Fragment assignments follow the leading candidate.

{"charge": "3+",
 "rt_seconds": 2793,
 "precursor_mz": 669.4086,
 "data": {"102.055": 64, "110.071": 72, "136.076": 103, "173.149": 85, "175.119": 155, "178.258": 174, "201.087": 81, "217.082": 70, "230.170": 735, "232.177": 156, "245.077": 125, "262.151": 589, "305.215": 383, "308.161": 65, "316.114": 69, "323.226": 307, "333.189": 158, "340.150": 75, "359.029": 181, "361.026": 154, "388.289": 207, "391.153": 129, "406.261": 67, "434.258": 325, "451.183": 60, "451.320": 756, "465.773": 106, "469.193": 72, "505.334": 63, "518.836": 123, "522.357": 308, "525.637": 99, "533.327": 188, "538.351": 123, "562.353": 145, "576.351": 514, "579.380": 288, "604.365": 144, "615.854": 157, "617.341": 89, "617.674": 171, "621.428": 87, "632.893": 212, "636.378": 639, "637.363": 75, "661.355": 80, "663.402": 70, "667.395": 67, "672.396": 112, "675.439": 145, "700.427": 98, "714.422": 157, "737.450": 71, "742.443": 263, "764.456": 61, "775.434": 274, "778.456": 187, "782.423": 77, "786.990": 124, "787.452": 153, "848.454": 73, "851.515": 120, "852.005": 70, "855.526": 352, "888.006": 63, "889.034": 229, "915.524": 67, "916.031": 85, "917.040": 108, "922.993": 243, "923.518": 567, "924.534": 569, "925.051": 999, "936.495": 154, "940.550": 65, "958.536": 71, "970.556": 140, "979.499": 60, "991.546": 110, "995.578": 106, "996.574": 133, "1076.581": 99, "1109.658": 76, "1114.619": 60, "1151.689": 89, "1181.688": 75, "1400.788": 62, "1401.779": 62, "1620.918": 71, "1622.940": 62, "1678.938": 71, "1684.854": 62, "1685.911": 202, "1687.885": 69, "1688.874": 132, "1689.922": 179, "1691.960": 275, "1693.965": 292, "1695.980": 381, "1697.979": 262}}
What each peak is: 102.055 is imm E, 136.076 is imm Y, 305.215 is cleaved tag, 406.261 is a1, 434.258 is b1, 451.320 is y1, 505.334 is a2, 518.836 is b4²⁺, 533.327 is b2, 562.353 is y2-NH3, 576.351 is b5²⁺, 579.380 is y2, 604.365 is b3, 632.893 is b6²⁺, 663.402 is precursor-H2O³⁺, 714.422 is b7²⁺, 737.450 is y7²⁺, 742.443 is y3, 778.456 is b8²⁺, 786.990 is y8²⁺, 855.526 is y4, 970.556 is y5, 1151.689 is b5
Proposed sequence: [TMTpro]-EVAK[TMTpro]DLYQK[TMTpro] (confident, 99%)
Elemental formula: C73[13C]21H155N15[15N]6O25
Calculated monoisotopic mass: 2005.2030 Da
Explained intensity: 27%
Cleavages seen: 8 of 8
Protein: Apolipoprotein C-II (Apoc2, Q05020)
Species: Mus musculus
Observed mass: 2005.204 Da

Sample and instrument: Sample from Mus musculus. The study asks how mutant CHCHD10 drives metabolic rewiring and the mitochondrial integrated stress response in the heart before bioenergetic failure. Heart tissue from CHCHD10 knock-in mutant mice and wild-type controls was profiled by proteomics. Sample details: material: heart. Digestion enzyme: trypsin. Mass spectrometer: Orbitrap Fusion Lumos. Fragmentation method: HCD.